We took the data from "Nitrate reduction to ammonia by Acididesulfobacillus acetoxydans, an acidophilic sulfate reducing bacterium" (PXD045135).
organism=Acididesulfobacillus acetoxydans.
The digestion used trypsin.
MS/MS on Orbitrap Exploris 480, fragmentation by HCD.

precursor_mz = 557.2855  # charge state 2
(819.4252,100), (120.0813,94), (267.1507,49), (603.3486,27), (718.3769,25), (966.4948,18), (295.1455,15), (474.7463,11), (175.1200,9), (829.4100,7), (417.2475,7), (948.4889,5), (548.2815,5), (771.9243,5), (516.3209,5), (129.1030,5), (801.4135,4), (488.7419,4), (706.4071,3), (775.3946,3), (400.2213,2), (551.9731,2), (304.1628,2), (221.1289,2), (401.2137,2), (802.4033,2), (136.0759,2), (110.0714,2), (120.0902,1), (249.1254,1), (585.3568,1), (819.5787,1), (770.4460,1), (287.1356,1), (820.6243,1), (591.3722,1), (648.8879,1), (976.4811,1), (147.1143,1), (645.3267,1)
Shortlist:
1) FFTDSVLER (99%)
PTMs: none
Elemental formula: C51H76N12O16
Precursor error: +5.6 ppm
Explained intensity: 90%
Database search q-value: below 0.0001
Source protein: UDP-N-acetylmuramate--L-alanine ligase (murC, A0A8S0W226)
Protein's organism: Acididesulfobacillus acetoxydans
Observed mass: 1112.556 Da
Order not fixed by the main ion series: none
Interpreted peaks:
- 120.08: Imm-F
- 175.12: y1
- 221.13: int FT-28
- 249.13: int FT
- 267.15: a2
- 287.14: y2-17
- 295.15: b2
- 304.16: y2
- 400.22: y3-17
- 401.21: y7-18^2
- 417.25: y3
- 474.75: y8-18^2
- 516.32: y4
- 548.28: p-18^2
- 603.35: y5
- 718.38: y6
- 801.41: y7-18
- 802.40: y7-17
- 819.43: y7
- 948.49: y8-18
- 966.49: y8